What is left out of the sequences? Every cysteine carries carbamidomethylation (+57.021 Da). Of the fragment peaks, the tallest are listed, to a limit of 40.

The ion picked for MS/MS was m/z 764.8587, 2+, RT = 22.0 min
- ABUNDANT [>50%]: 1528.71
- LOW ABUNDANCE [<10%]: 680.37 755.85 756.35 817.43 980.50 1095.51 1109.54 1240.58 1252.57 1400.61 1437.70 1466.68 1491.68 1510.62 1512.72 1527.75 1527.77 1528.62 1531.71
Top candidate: KCMEYHTQYLR (good, 90%)
Modified residues: only the fixed ones | Formula: C66H101N19O19S2 | Calculated mass: 1527.6963 Da | Precursor error: +4.3 ppm | Share of listed intensity explained: 77% | Backbone bonds with an ion: 6 of 10 | Measured neutral mass: 1527.703 Da | Stretches of unproven order: T7-R11
Fragment assignments: 680.37 y5; 755.85 parent-H2O++; 756.35 parent-NH3++; 817.43 y6; 980.50 y7; 1109.54 y8; 1240.58 y9; 1400.61 y10; 1528.71 parent

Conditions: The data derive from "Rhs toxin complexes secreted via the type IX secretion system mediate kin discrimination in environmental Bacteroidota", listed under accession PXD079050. The specimen is from Chryseobacterium nematophagum. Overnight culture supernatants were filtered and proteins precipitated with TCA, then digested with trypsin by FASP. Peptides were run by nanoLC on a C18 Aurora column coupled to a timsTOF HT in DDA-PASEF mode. The sample: material: culture supernatant (secreted proteins); time: overnight culture; extract: TCA precipitation. The sample was digested using trypsin. Spectra were acquired on timsTOF HT.